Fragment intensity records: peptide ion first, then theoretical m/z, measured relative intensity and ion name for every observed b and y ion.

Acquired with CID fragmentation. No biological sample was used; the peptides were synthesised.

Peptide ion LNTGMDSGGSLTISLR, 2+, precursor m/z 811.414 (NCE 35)
288.20 5 y2
329.18 5 b3
375.24 58 y3
386.20 2 b4
423.76 3 y8^2
488.32 29 y4
517.24 8 b5
553.30 2 y11^2
589.37 49 y5
618.82 5 y12^2
632.27 17 b6
647.33 3 y13^2
697.85 100 y14^2
702.45 35 y6
719.30 11 b7
754.87 9 y15^2
776.32 9 b8
789.48 26 y7
833.35 3 b9
846.50 37 y8
903.53 78 y9
920.38 5 b10
990.56 75 y10
1033.46 11 b11
1105.58 97 y11
1134.51 9 b12
1236.63 20 y12
1247.59 22 b13
1293.65 31 y13
1334.63 3 b14
1394.69 20 y14
1447.71 5 b15

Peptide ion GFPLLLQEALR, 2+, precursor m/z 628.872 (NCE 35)
288.20 5 y2
302.15 1 b3
359.24 2 y3
415.23 2 b4
488.28 6 y4
526.83 100 y9^2
528.32 12 b5
616.34 10 y5
641.40 6 b6
729.43 14 y6
769.46 4 b7
842.51 6 y7
898.50 2 b8
955.59 1 y8
969.54 6 b9
1052.65 3 y9
1082.62 4 b10

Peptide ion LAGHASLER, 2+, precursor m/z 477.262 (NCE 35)
175.12 7 y1
185.13 5 b2
242.15 1 b3
304.16 3 y2
356.69 42 y6^2
379.21 18 b4
385.20 100 y7^2
417.25 5 y3
420.72 58 y8^2
450.25 19 b5
504.28 38 y4
537.28 3 b6
575.31 67 y5
650.36 3 b7
712.37 6 y6
769.40 29 y7
779.40 9 b8
840.43 3 y8

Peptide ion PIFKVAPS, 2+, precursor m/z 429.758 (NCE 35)
203.10 18 y2
211.14 24 b2
274.14 3 y3
328.71 1 b6^2
358.21 3 b3
373.21 2 y4
377.24 17 b7^2
381.23 2 y7^2
486.31 3 b4
501.30 5 y5
585.38 3 b5
648.37 100 y6
656.41 19 b6
761.46 9 y7

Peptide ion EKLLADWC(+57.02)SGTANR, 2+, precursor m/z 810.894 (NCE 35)
258.14 7 b2
289.16 2 y2
360.20 5 y3
371.23 20 b3
383.17 5 y7^2
461.25 5 y4
484.31 15 b4
508.75 2 b8^2
518.27 15 y5
533.72 5 y9^2
555.35 10 b5
569.24 2 y10^2
605.30 24 y6
670.38 29 b6
682.32 5 y12^2
723.84 2 b13^2
746.37 22 y13^2
765.33 51 y7
856.46 7 b7
951.41 100 y8
1016.49 7 b8
1066.44 76 y9
1103.52 5 b9
1137.47 85 y10
1160.54 2 b10
1250.56 44 y11
1261.59 5 b11
1363.64 27 y12
1446.67 5 b13

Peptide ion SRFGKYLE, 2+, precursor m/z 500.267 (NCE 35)
148.06 3 y1
244.14 6 b2
261.14 28 y2
370.20 19 b6^2
391.21 3 b3
424.21 6 y3
426.74 100 b7^2
448.23 6 b4
576.33 64 b5
609.32 8 y5
739.39 31 b6
756.39 6 y6
852.47 11 b7

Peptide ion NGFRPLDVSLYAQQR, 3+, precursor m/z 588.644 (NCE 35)
175.12 2 y1
286.65 3 b5^2
303.18 14 y2
319.14 1 b3
333.17 18 y5^2
389.71 11 y6^2
400.71 4 b7^2
431.24 40 y3
433.23 11 y7^2
450.24 20 b8^2
475.24 3 b4
482.76 3 y8^2
493.76 25 b9^2
502.27 66 y4
540.28 2 y9^2
550.30 64 b10^2
572.29 5 b5
631.83 84 b11^2
645.35 3 y11^2
665.34 100 y5
667.35 64 b12^2
723.40 5 y12^2
731.38 28 b13^2
778.42 12 y6
795.41 16 b14^2
796.93 8 y13^2
800.40 4 b7
825.44 4 y14^2
865.45 9 y7
899.47 9 b8
986.51 10 b9
1099.59 13 b10

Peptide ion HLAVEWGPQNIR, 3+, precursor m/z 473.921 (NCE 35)
175.12 7 y1
251.15 1 b2
275.65 3 b5^2
288.20 4 y2
314.18 100 y5^2
322.19 1 b3
342.69 73 y6^2
368.69 18 b6^2
397.20 40 b7^2
402.25 11 y3
421.26 10 b4
435.73 58 y7^2
445.73 3 b8^2
500.25 23 y8^2
509.76 4 b9^2
530.30 6 y4
549.79 2 y9^2
550.30 37 b5
566.78 4 b10^2
623.32 12 b11^2
627.36 59 y5
641.85 4 y11^2
684.38 23 y6
736.38 27 b6
793.40 32 b7
870.46 3 y7

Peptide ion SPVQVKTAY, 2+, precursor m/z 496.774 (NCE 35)
182.08 35 y1
185.09 16 b2
253.12 10 y2
284.16 29 b3
354.17 7 y3
355.20 5 y6^2
370.72 2 b7^2
404.73 42 y7^2
406.24 24 b8^2
412.22 31 b4
453.26 65 y8^2
482.26 38 y4
511.29 45 b5
581.33 100 y5
639.38 16 b6
709.39 84 y6
740.43 15 b7
808.46 55 y7
811.47 77 b8

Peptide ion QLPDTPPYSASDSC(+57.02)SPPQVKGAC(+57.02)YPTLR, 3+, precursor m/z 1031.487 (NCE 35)
486.30 1 y4
533.28 2 y9^2
555.28 2 b5
649.37 1 y5
695.37 2 y12^2
743.90 8 y13^2
787.41 3 y14^2
809.40 2 y6
867.43 2 y15^2
880.43 10 y7
910.94 15 y16^2
912.45 6 b8
937.46 7 y8
968.46 4 y17^2
999.48 9 b9
1011.97 7 y18^2
1047.49 6 y19^2
1065.55 2 y9
1091.01 11 y20^2
1164.62 1 y10
1172.54 2 y21^2
1221.06 10 y22^2
1222.55 5 b23^2
1269.59 85 y23^2
1272.57 3 b12
1320.12 28 y24^2
1377.63 4 y25^2
1389.73 2 y12
1426.15 100 y26^2
1486.78 1 y13
1820.88 1 y16

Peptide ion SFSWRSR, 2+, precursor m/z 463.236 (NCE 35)
175.12 52 y1
235.11 84 b2
262.15 60 y2
302.67 24 y4^2
322.14 28 b3
346.19 100 y5^2
376.18 8 b6^2
418.25 28 y3
419.72 48 y6^2
604.33 24 y4
664.32 52 b5
691.36 84 y5
751.35 56 b6